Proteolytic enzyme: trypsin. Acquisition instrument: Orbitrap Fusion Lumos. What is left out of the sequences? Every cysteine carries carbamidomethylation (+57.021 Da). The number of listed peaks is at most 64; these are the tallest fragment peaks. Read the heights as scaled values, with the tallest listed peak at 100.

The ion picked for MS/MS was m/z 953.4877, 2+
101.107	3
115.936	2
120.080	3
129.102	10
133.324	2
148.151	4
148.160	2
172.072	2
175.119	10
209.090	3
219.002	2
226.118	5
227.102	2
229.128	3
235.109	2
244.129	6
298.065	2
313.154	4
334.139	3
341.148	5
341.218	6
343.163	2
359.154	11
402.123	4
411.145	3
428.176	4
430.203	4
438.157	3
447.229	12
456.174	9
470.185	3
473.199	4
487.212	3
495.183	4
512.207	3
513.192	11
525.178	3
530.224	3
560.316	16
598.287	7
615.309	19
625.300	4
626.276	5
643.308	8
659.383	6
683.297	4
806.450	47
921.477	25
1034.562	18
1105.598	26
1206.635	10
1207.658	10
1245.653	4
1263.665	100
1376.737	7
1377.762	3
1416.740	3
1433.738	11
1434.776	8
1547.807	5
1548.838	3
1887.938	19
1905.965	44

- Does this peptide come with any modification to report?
  The answer is no.

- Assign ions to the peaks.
  175.119 y1+, 447.229 y4+, 560.316 y5+, 659.383 y6+, 806.450 y7+, 921.477 y8+, 1034.562 y9+, 1105.598 y10+, 1206.635 y11+, 1263.665 y12+, 1376.737 y13+, 1547.807 y15+, 244.129 b2+, 359.154 b3+, 473.199 b4+, 530.224 b5+, 643.308 b6+, 229.128 y2-NH3+, 430.203 y4-NH3+, 1245.653 y12-H2O+, 1416.740 y14-NH3+, 226.118 b2-H2O+, 227.102 b2-NH3+, 341.148 b3-H2O+, 456.174 b4-NH3+, 512.207 b5-H2O+, 513.192 b5-NH3+, 625.300 b6-H2O+, 626.276 b6-NH3+, 683.297 b7-NH3+, 101.107 a1+, 615.309 a6+, 1905.965 prec+, 172.072 internal-NG, 402.123 internal-DDNG, 120.080 imm F

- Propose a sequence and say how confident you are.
  KDDNGIGTAIDFVLSNAR, 0.99